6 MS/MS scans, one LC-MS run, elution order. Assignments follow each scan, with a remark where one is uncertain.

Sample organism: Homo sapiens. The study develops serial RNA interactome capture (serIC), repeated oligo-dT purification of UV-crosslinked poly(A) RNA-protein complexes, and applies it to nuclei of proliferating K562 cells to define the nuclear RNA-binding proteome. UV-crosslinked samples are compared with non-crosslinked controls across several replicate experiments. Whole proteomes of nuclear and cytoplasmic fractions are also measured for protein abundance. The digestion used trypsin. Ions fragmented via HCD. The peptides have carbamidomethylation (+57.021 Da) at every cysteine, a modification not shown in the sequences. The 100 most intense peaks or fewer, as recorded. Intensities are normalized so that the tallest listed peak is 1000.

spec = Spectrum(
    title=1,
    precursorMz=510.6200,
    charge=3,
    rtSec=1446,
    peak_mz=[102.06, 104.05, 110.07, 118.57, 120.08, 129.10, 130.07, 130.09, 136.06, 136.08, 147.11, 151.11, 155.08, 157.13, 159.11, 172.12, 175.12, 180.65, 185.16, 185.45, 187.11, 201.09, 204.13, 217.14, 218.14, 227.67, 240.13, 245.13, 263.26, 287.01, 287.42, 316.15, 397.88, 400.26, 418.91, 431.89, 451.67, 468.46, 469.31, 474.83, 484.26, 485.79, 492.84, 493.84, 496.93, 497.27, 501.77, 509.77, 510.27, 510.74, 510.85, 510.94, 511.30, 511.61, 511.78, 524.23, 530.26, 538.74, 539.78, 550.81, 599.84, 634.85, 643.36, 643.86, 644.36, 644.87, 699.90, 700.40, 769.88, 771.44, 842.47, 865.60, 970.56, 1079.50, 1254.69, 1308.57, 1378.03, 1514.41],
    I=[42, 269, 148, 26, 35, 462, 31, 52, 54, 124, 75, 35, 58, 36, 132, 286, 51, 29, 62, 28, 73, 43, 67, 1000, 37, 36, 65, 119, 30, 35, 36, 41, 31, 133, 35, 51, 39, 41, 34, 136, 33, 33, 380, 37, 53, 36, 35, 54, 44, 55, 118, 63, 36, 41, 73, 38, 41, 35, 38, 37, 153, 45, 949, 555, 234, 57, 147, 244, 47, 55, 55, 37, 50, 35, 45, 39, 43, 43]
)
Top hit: MISVEKAKNEPVGK
Posterior probability: 90%
Not ruled out: -
Precursor error: +6.4 ppm
Intensity explained: 60%
Protein's organism: Homo sapiens
Marked peaks:
102.06	imm(E)
104.05	imm(M)
129.10	y(1)-H2O
130.09	y(1)-NH3
147.11	y(1)
187.11	y(2)-NH3
204.13	y(2)
217.14	a(2)
218.14	a(2)+i
245.13	b(2)
316.15	internal SVE
400.26	y(4)
485.79	y(9)(2+)
599.84	y(11)(2+)
634.85	y(12)-NH3(2+)
643.36	y(12)(2+)
643.86	y(12)(2+)+i
644.36	y(12)(2+)+2i
644.87	y(12)(2+)+3i
699.90	y(13)(2+)
700.40	y(13)(2+)+i
771.44	y(7)
842.47	y(8)
970.56	y(9)

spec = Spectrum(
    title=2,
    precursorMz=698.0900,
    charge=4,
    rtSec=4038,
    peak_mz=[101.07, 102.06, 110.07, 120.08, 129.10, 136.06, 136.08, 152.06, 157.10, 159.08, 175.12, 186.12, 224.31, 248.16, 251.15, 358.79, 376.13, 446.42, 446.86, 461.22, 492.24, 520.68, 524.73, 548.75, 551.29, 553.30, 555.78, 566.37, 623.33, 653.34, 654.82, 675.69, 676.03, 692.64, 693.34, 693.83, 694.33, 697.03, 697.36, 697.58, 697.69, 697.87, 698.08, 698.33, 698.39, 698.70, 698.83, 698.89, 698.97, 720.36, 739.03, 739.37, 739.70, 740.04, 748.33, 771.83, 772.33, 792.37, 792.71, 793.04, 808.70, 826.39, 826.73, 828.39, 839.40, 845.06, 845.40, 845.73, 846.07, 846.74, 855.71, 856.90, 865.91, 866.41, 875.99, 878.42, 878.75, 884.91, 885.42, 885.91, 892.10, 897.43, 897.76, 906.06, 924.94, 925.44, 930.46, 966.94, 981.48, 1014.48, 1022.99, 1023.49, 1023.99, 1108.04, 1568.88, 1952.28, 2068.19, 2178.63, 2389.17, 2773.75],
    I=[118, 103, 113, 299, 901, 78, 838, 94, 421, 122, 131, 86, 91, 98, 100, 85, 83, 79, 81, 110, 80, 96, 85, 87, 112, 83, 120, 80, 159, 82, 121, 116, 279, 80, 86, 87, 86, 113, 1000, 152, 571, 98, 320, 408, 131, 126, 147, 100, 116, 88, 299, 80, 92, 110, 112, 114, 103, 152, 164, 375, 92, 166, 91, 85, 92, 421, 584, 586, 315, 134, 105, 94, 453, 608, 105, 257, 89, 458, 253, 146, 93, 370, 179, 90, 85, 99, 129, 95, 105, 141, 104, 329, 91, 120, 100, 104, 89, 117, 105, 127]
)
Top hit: VGVGTCGIADKPMTQYQDTSKYNVR isolated at M+1
Posterior probability: 55%
Not ruled out: VGVGTCGIADKPMTQ(deam)YQDTSKYNVR (prob. 30%)
The 1 Da shift has two readings: isotope or deamidation.
Protein's organism: Homo sapiens
Marked peaks for the leading candidate:
101.07	imm(Q)
129.10	a(2)
136.08	imm(Y)
157.10	b(2)
175.12	y(1)
376.13	internal GTCG
551.29	y(4)
555.78	y(9)(2+)
693.34	prec-H2O(4+)
739.03	y(19)(3+)
739.37	y(19)(3+)+i
739.70	y(19)(3+)+2i
740.04	y(19)(3+)+3i
792.37	y(20)(3+)
792.71	y(20)(3+)+i
793.04	y(20)(3+)+2i
845.06	y(22)(3+)
845.40	y(22)(3+)+i
845.73	y(22)(3+)+2i
846.07	y(22)(3+)+3i
856.90	y(14)-H2O(2+)
865.91	y(14)(2+)
866.41	y(14)(2+)+i
1014.48	y(17)-NH3(2+)
1022.99	y(17)(2+)
1023.49	y(17)(2+)+i
1023.99	y(17)(2+)+2i
1108.04	y(19)(2+)

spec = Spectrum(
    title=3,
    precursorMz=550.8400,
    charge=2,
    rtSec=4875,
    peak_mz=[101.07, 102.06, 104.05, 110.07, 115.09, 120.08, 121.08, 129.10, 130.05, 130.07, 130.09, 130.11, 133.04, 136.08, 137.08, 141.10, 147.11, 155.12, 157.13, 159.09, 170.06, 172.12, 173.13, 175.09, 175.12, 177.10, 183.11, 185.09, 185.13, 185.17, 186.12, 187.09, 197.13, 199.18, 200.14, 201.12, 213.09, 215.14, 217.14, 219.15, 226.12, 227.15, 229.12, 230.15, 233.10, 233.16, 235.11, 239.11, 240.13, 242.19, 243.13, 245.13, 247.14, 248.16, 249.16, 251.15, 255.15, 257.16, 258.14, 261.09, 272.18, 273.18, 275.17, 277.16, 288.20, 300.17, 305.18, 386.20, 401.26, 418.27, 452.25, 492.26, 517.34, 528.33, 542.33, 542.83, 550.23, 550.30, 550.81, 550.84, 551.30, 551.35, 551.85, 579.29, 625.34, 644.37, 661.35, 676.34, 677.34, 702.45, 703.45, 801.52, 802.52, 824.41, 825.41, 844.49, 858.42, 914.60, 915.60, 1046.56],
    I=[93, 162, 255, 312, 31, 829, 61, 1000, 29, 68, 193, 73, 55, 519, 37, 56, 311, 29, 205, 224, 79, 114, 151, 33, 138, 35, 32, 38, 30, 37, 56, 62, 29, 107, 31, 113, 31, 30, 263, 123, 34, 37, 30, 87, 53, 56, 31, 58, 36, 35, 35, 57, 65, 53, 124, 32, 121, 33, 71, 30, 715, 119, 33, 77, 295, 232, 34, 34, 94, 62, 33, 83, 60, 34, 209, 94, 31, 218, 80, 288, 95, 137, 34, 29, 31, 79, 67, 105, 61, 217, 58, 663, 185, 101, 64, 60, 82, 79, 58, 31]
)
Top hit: WIVGKVIGTK
Posterior probability: 90%
Not ruled out: -
Precursor error: -9.0 ppm
Intensity explained: 43%
Protein's organism: Homo sapiens
Marked peaks:
129.10	y(1)-H2O
130.09	y(1)-NH3
147.11	y(1)
159.09	imm(W)
230.15	y(2)-H2O
248.16	y(2)
272.18	a(2)
273.18	a(2)+i
300.17	b(2)
305.18	y(3)
401.26	y(8)(2+)
418.27	y(4)
517.34	y(5)
542.33	prec-NH3(2+)
542.83	prec-NH3(2+)+i
550.84	prec(2+)
551.35	prec(2+)+i
551.85	prec(2+)+2i
702.45	y(7)
703.45	y(7)+i
801.52	y(8)
802.52	y(8)+i
914.60	y(9)
915.60	y(9)+i

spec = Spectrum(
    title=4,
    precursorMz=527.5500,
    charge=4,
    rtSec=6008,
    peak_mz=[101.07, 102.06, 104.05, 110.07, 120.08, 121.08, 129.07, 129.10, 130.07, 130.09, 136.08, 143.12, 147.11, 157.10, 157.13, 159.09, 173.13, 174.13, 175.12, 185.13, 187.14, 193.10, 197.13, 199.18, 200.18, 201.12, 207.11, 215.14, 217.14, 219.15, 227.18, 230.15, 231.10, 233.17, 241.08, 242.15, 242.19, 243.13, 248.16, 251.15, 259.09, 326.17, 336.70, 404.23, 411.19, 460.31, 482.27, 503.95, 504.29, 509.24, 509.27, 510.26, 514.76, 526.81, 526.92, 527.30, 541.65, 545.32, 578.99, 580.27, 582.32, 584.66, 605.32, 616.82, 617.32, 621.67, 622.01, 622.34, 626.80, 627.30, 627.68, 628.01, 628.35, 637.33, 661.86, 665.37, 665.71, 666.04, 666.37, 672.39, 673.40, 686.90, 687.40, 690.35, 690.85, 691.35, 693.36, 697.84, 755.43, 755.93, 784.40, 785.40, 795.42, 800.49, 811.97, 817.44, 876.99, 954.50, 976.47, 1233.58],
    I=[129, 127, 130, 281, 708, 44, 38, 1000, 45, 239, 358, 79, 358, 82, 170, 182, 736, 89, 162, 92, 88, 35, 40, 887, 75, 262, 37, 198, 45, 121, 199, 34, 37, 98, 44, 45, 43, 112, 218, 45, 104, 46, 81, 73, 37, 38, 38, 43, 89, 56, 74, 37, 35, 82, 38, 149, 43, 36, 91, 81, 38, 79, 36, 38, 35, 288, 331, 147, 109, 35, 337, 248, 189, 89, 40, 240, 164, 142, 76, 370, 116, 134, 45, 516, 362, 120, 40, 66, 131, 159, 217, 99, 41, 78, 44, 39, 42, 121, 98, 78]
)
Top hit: LLEEIHAMKELKPDIVTK
Posterior probability: 99%
Not ruled out: -
Precursor error: -2.4 ppm
Intensity explained: 44%
Protein's organism: Homo sapiens
Marked peaks:
102.06	imm(E)
104.05	imm(M)
110.07	imm(H)
129.10	y(1)-H2O
130.09	y(1)-NH3
147.11	y(1)
199.18	a(2)
200.18	a(2)+i
227.18	b(2)
230.15	y(2)-H2O
248.16	y(2)
326.17	internal PDI
336.70	y(6)(2+)
460.31	y(4)
503.95	y(13)(3+)
509.24	internal EEIH
541.65	y(14)(3+)
584.66	y(15)(3+)
627.68	y(16)(3+)
628.01	y(16)(3+)+i
628.35	y(16)(3+)+2i
665.37	y(17)(3+)
665.71	y(17)(3+)+i
666.04	y(17)(3+)+2i
666.37	y(17)(3+)+3i
672.39	y(6)
673.40	y(6)+i
686.90	y(12)(2+)
687.40	y(12)(2+)+i
755.43	y(13)(2+)
755.93	y(13)(2+)+i
800.49	y(7)
811.97	y(14)(2+)

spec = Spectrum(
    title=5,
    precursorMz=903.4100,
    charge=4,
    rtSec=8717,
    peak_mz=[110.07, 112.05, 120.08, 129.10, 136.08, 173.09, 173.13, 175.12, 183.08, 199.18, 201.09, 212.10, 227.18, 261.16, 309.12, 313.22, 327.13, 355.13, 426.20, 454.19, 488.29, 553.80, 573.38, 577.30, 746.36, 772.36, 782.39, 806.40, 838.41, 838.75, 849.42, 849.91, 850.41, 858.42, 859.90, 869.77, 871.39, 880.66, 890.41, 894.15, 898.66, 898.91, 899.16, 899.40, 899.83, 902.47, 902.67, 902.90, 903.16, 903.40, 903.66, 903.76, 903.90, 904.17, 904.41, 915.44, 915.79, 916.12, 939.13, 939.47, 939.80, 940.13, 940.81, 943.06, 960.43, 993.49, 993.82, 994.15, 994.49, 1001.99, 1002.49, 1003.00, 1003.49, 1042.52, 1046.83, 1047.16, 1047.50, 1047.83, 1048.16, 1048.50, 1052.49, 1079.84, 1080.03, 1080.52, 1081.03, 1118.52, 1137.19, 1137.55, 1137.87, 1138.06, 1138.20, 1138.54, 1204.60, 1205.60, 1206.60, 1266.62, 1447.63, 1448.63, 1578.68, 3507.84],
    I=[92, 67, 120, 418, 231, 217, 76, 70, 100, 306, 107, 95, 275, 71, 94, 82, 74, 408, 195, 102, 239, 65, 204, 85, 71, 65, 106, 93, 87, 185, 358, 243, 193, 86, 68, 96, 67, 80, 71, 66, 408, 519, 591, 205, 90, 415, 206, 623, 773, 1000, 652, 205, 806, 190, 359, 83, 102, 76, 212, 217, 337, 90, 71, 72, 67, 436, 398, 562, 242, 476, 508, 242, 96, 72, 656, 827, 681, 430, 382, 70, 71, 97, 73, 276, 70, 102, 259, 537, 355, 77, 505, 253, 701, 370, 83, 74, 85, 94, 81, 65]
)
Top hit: EAGDVCYADVQKDGVGMVEYLRKEDMEYALR isolated at M+1
Posterior probability: 60%
Not ruled out: EAGDVCYADVQ(deam)KDGVGMVEYLRKEDMEYALR (prob. 30%)
The 1 Da shift has two readings: isotope or deamidation.
Protein's organism: Homo sapiens
Marked peaks for the leading candidate:
136.08	imm(Y)
173.09	a(2)
175.12	y(1)
183.08	b(2)-H2O
201.09	b(2)
355.13	b(4)-H2O
454.19	b(5)-H2O
782.39	y(6)
849.42	y(13)-H2O(2+)
849.91	y(13)-H2O(2+)+i
850.41	y(13)-H2O(2+)+2i
858.42	y(13)(2+)
898.66	prec-H2O(4+)
898.91	prec-NH3(4+)
899.16	prec-NH3(4+)+i
915.44	y(23)(3+)
939.13	y(24)(3+)
939.47	y(24)(3+)+i
939.80	y(24)(3+)+2i
940.13	y(24)(3+)+3i
993.49	y(25)(3+)
993.82	y(25)(3+)+i
994.15	y(25)(3+)+2i
994.49	y(25)(3+)+3i
1001.99	y(16)(2+)
1002.49	y(16)(2+)+i
1003.00	y(16)(2+)+2i
1003.49	y(16)(2+)+3i
1042.52	y(17)-H2O(2+)
1046.83	y(26)(3+)
1047.16	y(26)(3+)+i
1047.50	y(26)(3+)+2i
1047.83	y(26)(3+)+3i
1079.84	y(27)(3+)
1080.03	y(18)(2+)
1137.19	y(29)(3+)
1137.55	y(19)(2+)
1138.06	y(19)(2+)+i

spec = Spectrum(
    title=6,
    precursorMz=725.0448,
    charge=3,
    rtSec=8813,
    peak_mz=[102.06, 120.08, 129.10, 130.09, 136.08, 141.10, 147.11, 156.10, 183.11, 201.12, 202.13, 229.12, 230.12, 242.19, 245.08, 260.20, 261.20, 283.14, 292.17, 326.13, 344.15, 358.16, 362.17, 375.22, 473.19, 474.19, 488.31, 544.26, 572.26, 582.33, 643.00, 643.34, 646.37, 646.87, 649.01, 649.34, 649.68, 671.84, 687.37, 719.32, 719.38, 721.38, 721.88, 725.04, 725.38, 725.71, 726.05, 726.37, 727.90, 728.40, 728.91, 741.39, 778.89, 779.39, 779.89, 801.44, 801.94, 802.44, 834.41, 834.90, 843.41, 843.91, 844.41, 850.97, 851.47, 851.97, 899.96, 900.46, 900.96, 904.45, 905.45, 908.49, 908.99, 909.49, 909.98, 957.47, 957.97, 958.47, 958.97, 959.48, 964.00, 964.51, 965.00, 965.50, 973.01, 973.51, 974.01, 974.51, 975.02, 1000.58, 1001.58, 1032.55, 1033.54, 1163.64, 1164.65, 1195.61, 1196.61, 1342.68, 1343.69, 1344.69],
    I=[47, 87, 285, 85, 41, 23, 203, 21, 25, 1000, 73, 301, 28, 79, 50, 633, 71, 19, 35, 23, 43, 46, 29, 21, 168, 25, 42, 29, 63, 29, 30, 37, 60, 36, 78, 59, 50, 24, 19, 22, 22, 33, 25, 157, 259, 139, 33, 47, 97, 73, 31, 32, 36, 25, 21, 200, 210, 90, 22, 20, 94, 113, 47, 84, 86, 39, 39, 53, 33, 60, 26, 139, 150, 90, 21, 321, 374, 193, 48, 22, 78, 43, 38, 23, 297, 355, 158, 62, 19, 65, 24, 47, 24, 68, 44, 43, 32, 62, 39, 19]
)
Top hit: DIEDVFYKYGAIRDIDLK
Posterior probability: 99%
Not ruled out: -
Precursor error: +1.1 ppm
Intensity explained: 91%
Protein's organism: Homo sapiens
Marked peaks:
102.06	imm(E)
120.08	imm(F)
129.10	y(1)-H2O
130.09	y(1)-NH3
136.08	imm(Y)
147.11	y(1)
201.12	a(2)
202.13	a(2)+i
229.12	b(2)
230.12	b(2)+i
242.19	y(2)-H2O
245.08	internal ED
260.20	y(2)
261.20	y(2)+i
292.17	internal YK
326.13	internal EDV-H2O
344.15	internal EDV
358.16	b(3)
362.17	internal DVF
375.22	y(3)
473.19	b(4)
474.19	b(4)+i
488.31	y(4)
544.26	a(5)
572.26	b(5)
582.33	y(10)(2+)
646.37	y(11)(2+)
646.87	y(11)(2+)+i
649.01	y(16)(3+)
649.34	y(16)(3+)+i
649.68	y(16)(3+)+2i
719.32	b(6)
725.04	prec(3+)
725.38	prec(3+)+i
725.71	prec(3+)+2i
726.05	prec(3+)+3i
727.90	y(12)(2+)
728.40	y(12)(2+)+i
728.91	y(12)(2+)+2i
801.44	y(13)(2+)
801.94	y(13)(2+)+i
802.44	y(13)(2+)+2i
834.41	b(14)-H2O(2+)
843.41	b(14)(2+)
843.91	b(14)(2+)+i
844.41	b(14)(2+)+2i
850.97	y(14)(2+)
851.47	y(14)(2+)+i
851.97	y(14)(2+)+2i
899.96	b(15)(2+)
900.46	b(15)(2+)+i
900.96	b(15)(2+)+2i
908.49	y(15)(2+)
908.99	y(15)(2+)+i
909.49	y(15)(2+)+2i
909.98	y(15)(2+)+3i
957.47	b(16)(2+)
957.97	b(16)(2+)+i
958.47	b(16)(2+)+2i
958.97	b(16)(2+)+3i
964.00	y(16)-H2O(2+)
964.51	y(16)-H2O(2+)+i
965.00	y(16)-H2O(2+)+2i
965.50	y(16)-H2O(2+)+3i
973.01	y(16)(2+)
973.51	y(16)(2+)+i
974.01	y(16)(2+)+2i
974.51	y(16)(2+)+3i
1000.58	y(9)
1001.58	y(9)+i
1163.64	y(10)
1164.65	y(10)+i